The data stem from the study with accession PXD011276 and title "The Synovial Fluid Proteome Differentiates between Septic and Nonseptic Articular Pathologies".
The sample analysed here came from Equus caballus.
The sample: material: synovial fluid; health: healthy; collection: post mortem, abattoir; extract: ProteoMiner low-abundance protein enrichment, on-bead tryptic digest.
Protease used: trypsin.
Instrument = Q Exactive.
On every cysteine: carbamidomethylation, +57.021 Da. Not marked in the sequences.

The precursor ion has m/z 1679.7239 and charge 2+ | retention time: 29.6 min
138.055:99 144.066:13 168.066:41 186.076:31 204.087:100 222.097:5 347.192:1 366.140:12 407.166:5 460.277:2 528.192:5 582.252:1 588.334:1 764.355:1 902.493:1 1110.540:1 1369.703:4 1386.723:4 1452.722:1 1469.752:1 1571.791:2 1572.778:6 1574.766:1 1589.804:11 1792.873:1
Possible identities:
#1 QELNNSLQLAEK with an N-glycan of about 1972 Da, composition not settled (probable)
Fragment assignments:
138.055 99 ox HexNAc fragment
144.066 13 ox HexNAc fragment
168.066 41 ox HexNAc-2H2O
186.076 31 ox HexNAc-H2O
204.087 100 ox HexNAc
222.097 5 unknown
347.192 1 y3
366.140 12 ox HexHexNAc
407.166 5 unknown
460.277 2 y4
528.192 5 ox Hex2HexNAc
582.252 1 b5-NH3
588.334 1 y5
764.355 1 unknown
902.493 1 y8
1110.540 1 unknown
1369.703 4 unknown
1386.723 4 Y0
1452.722 1 unknown
1469.752 1 unknown
1571.791 2 unknown
1572.778 6 unknown
1574.766 1 unknown
1589.804 11 Y1
1792.873 1 Y2